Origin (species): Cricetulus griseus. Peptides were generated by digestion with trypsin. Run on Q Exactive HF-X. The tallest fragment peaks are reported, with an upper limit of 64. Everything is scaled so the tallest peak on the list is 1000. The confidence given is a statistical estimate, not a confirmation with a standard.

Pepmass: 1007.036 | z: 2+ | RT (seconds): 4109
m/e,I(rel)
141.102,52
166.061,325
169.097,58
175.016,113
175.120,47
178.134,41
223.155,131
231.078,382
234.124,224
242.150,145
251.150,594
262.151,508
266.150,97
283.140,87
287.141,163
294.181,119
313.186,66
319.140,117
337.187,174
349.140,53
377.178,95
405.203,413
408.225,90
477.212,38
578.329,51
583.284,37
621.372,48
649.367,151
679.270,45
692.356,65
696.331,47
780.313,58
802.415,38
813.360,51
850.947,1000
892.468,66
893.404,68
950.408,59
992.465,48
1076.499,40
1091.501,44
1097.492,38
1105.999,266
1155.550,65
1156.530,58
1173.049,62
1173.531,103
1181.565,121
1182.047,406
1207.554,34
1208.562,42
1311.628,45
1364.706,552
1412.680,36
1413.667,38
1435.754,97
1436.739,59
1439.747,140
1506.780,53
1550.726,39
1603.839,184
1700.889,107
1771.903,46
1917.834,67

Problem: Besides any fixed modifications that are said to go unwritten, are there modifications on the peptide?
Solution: Yes. Modification entry: deamidation on N10 and deamidation on N17.

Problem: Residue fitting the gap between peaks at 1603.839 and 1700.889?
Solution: Here the gap is 97.050, a match for proline (P) with its residue mass of 97.053.

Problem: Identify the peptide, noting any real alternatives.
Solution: LQAPPAAPFN(deam)ITVTTIN(deam)SR 90%

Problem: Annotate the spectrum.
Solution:
175.120 y1
242.150 b2
262.151 y2
266.150 int APP
313.186 b3
337.187 int APPA
377.178 y3
578.329 b6
621.372 a7
649.367 b7
692.356 y6
802.415 y15(2+)
850.947 y16(2+)
892.468 y8
1364.706 y12
1435.754 y13
1506.780 y14
1603.839 y15
1700.889 y16
1771.903 y17

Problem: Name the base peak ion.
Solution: m/z 850.947 is identified as y16(2+), representing the last 16 residues (PPAAPFNITVTTINSR), charge 2+.